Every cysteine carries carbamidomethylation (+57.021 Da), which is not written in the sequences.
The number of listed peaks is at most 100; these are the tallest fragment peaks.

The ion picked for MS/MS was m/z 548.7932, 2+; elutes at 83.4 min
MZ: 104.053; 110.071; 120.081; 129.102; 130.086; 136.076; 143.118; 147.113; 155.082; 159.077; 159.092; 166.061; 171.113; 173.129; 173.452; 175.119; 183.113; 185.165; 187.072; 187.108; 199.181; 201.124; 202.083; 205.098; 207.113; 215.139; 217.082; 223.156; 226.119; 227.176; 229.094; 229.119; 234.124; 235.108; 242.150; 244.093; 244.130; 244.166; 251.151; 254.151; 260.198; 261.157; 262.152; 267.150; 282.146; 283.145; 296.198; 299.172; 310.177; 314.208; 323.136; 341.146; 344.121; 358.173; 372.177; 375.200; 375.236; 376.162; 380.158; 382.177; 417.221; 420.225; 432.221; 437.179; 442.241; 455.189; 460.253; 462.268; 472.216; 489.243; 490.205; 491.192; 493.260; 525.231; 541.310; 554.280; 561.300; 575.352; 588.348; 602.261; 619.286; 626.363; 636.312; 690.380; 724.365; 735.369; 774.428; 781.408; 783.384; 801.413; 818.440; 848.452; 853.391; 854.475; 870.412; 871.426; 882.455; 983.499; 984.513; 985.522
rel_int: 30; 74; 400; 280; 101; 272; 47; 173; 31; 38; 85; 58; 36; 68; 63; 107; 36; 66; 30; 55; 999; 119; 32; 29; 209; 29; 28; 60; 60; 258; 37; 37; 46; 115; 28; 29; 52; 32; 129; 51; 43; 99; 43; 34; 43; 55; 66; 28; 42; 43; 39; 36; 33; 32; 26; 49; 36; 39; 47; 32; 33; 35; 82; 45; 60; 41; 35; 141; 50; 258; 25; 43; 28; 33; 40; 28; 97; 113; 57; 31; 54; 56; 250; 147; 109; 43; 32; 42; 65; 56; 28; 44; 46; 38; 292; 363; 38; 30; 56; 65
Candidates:
#1 LISFFGGNNK (85%)
#2 IISFFGGNNK (15%)
Calculated mass: 1095.5713 Da | Share of listed intensity explained: 52% | Bonds covered: 9 of 9 | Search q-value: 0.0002 | Order not shown by the fragments: none
Fragment ions (best match): 120.081 is imm F, 129.102 is y1-H2O+, 130.086 is y1-NH3+, 147.113 is y1+, 173.129 is internal IS-CO, 183.113 is internal IS-H2O, 199.181 is a2+, 201.124 is internal IS, 205.098 is internal FG, 207.113 is internal SF-CO, 227.176 is b2+, 229.094 is internal NN, 235.108 is internal SF, 244.130 is y2-NH3+, 261.157 is y2+, 296.198 is b3-H2O+, 314.208 is b3+, 358.173 is y3-NH3+, 375.200 is y3+, 376.162 is internal FGGN, 382.177 is internal SFF, 432.221 is y4+, 472.216 is y5-NH3+, 489.243 is y5+, 619.286 is y6-NH3+, 636.312 is y6+, 783.384 is y7+, 853.391 is y8-NH3+, 870.412 is y8+, 983.499 is y9+

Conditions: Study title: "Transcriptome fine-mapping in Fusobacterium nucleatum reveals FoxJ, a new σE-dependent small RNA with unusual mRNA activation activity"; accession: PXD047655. Taxonomy: Fusobacterium nucleatum subsp. nucleatum ATCC 23726. Sample details: strain: ATCC 23726; material: cells; genome: NZ_CP028109.1. Proteins were cut into peptides with trypsin. MS2 spectra: HCD, acquired on Orbitrap Fusion.